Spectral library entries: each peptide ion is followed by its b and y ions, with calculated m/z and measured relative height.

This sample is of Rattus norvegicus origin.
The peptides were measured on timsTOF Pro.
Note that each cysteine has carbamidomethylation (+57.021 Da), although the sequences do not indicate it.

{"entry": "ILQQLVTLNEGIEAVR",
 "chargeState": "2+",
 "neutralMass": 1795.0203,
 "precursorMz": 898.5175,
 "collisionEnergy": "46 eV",
 "msms": [[345.224,74,"y3"],[355.234,100,"b3"],[483.293,11,"b4"],[596.377,38,"b5"],[644.373,52,"y6"],[695.445,56,"b6"],[773.415,67,"y7"],[796.493,51,"b7"],[887.458,41,"y8"],[1000.542,55,"y9"],[1101.590,24,"y10"],[1200.658,52,"y11"],[1441.801,11,"y13"]]}

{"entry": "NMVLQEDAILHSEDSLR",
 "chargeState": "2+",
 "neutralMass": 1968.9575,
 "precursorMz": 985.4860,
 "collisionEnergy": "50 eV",
 "msms": [[345.159,56,"b3"],[490.262,82,"y4"],[715.344,51,"b6"],[843.396,59,"y7"],[956.480,22,"y8"],[1014.492,51,"b9"],[1140.601,14,"y10"],[1384.670,100,"y12"],[1512.729,79,"y13"]]}

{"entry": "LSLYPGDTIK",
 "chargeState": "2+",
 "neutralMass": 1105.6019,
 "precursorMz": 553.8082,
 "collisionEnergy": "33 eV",
 "msms": [[314.207,24,"b3"],[361.245,25,"y3"],[476.271,32,"y4"],[533.293,31,"y5"],[630.346,100,"y6"],[631.345,45,"b6"],[793.409,29,"y7"],[847.420,36,"b8"],[906.493,18,"y8"],[993.525,31,"y9"]]}

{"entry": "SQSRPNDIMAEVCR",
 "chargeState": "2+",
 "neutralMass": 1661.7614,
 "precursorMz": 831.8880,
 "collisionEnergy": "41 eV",
 "msms": [[434.218,100,"y3"],[459.231,86,"b4"],[670.327,81,"b6"],[765.338,71,"y6"],[785.354,39,"b7"],[878.422,81,"y7"],[1204.545,76,"y10"],[1229.558,35,"b11"]]}

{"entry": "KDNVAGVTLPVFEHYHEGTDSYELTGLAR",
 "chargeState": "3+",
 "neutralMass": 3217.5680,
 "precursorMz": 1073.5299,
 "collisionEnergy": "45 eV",
 "msms": [[457.241,49,"b4"],[528.278,49,"b5"],[585.299,40,"b6"],[684.367,37,"b7"],[774.868,100,"y14^2+"],[835.930,64,"b15^2+"],[898.499,28,"b9"],[1105.529,33,"b20^2+"],[1161.045,51,"y20^2+"],[1225.606,30,"y11"],[1268.111,48,"y22^2+"]]}

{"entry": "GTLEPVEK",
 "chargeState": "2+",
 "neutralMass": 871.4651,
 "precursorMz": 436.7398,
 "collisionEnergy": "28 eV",
 "msms": [[276.155,16,"y2"],[375.224,6,"y3"],[401.203,9,"b4"],[472.277,100,"y4"],[597.324,6,"b6"],[601.319,54,"y5"],[714.403,41,"y6"],[815.451,7,"y7"]]}

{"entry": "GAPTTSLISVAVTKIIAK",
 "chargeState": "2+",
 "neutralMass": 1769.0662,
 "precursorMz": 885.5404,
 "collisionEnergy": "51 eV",
 "msms": [[331.234,46,"y3"],[444.318,43,"y4"],[572.413,69,"y5"],[628.330,52,"b7"],[673.461,62,"y6"],[843.566,100,"y8"],[927.515,46,"b10"],[998.552,50,"b11"],[1142.751,78,"y11"],[1342.867,36,"y13"]]}

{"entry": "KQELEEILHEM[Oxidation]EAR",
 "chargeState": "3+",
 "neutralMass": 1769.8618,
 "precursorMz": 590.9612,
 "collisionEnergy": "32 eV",
 "msms": [[507.755,100,"y8^2+"],[572.277,60,"y9^2+"],[651.277,68,"y5"],[693.340,92,"y11^2+"],[757.373,47,"b6"],[757.861,44,"y12^2+"],[763.364,38,"b12^2+"],[788.336,78,"y6"],[821.891,75,"y13^2+"],[870.457,60,"b7"],[901.420,51,"y7"]]}

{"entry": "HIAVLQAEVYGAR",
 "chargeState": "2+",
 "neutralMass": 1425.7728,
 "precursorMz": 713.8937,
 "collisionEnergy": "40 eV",
 "msms": [[251.150,52,"b2"],[303.178,53,"y3"],[322.187,69,"b3"],[421.256,65,"b4"],[466.241,39,"y4"],[534.340,45,"b5"],[565.309,30,"y5"],[662.398,38,"b6"],[694.352,23,"y6"],[733.436,65,"b7"],[765.389,85,"y7"],[862.478,48,"b8"],[893.448,100,"y8"],[1006.532,7,"y9"],[1105.600,22,"y10"],[1176.637,43,"y11"],[1289.721,20,"y12"]]}

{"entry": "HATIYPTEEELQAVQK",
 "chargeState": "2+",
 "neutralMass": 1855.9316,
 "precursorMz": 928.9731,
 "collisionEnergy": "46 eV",
 "msms": [[275.171,83,"y2"],[310.151,52,"b3"],[374.240,83,"y3"],[423.235,31,"b4"],[445.277,71,"y4"],[573.336,28,"y5"],[586.298,100,"b5"],[815.462,10,"y7"],[944.505,55,"y8"],[1042.484,42,"b9"],[1073.547,22,"y9"],[1271.648,52,"y11"],[1547.795,28,"y13"]]}

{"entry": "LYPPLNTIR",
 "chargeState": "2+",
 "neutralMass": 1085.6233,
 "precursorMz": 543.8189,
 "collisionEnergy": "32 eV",
 "msms": [[503.294,64,"y4"],[616.378,82,"y5"],[713.430,100,"y6"],[810.483,26,"y7"],[973.547,31,"y8"]]}

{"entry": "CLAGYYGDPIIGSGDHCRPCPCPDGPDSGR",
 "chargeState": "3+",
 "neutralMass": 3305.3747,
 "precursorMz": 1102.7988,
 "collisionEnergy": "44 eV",
 "msms": [[402.181,100,"b4"],[565.244,91,"b5"],[588.274,39,"y6"],[900.356,38,"b8"],[1042.410,24,"y19^2+"],[1045.465,76,"b19^2+"],[1290.045,58,"y24^2+"],[1517.137,59,"y28^2+"]]}

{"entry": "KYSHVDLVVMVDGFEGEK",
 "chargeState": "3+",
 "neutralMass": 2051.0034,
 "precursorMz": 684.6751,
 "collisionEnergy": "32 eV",
 "msms": [[333.177,29,"y3"],[422.222,100,"b7^2+"],[471.756,65,"b8^2+"],[506.226,59,"y9^2+"],[521.290,44,"b9^2+"],[586.810,42,"b10^2+"],[609.288,20,"y5"],[615.325,40,"b5"],[636.344,69,"b11^2+"],[666.309,39,"y6"],[730.352,27,"b6"],[781.336,37,"y7"],[843.436,7,"b7"],[880.405,31,"y8"],[942.504,29,"b8"],[1011.445,24,"y9"],[1041.573,34,"b9"],[1110.514,54,"y10"],[1172.613,29,"b10"]]}